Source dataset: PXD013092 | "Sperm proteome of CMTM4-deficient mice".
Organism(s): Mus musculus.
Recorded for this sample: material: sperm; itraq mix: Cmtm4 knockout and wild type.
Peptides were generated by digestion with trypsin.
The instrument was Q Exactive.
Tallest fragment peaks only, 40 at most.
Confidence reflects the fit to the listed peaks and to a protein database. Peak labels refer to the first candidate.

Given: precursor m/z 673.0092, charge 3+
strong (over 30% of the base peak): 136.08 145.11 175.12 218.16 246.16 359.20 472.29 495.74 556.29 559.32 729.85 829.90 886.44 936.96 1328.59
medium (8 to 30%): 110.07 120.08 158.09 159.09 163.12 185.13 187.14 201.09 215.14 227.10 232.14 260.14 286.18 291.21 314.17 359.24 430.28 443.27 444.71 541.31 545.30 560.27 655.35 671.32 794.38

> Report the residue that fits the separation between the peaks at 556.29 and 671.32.
The residue mass of aspartate (D) is 115.03, which matches the gap of 115.03.

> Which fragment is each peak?
immonium F (120.08), immonium Y (136.08), whole tag (145.11), y1-NH3 (158.09), y1 (175.12), int. LA (185.13), int. AE (201.09), a1 (218.16), int. PE (227.10), b1 (246.16), int. LAE (314.17), b2 (359.24), b3 (430.28), y7^2+ (495.74), b4-H2O (541.31), y4 (556.29), b4 (559.32), y8^2+ (560.27), y5 (671.32), y11^2+ (729.85), y12^2+ (794.38), y13^2+ (829.90), b13^2+ (886.44), y10-NH3 (1328.59)

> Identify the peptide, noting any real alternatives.
1) (itraq4)-TLAELPEEYRDFYAR (prob. 99%)

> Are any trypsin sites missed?
Uncut after R10; total 1.